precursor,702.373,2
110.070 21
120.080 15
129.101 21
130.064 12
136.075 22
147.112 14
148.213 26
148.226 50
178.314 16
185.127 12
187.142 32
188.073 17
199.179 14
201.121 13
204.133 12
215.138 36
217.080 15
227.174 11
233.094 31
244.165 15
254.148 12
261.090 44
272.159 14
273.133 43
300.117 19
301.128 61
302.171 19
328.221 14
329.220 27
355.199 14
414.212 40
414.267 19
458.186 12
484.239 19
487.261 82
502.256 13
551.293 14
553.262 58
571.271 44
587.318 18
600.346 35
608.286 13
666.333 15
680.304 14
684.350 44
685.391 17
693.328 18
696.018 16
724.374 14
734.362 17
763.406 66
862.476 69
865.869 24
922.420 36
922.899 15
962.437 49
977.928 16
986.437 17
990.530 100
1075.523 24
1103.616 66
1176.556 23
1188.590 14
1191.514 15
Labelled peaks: 487.261 = y4 | 600.346 = y5 | 763.406 = y6 | 862.476 = y7 | 990.530 = y8 | 1103.616 = y9 | 301.128 = b2 | 414.212 = b3 | 273.133 = a2 | 136.075 = imm Y
Top hit: NWLQVYLPNRT, high, 99%
Calculated monoisotopic mass: 1402.7357 Da; Cleavages seen: 6 of 10; Termini: one end was not made by the enzyme; Order not shown by the fragments: N1-W2, P8-T11

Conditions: The study covers Yarrowia lipolytica and Rhodotorula toruloides. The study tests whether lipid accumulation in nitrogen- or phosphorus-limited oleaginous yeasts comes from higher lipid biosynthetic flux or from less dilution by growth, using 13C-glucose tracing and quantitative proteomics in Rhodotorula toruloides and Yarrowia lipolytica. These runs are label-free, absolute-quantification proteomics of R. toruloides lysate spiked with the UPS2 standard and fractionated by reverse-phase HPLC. Conditions of this sample: strain: IFO0880; material: cells; method: label-free data-dependent acquisition, Orbitrap Fusion Lumos. Enzyme used for proteolysis: trypsin. The experiment used HCD for fragmentation.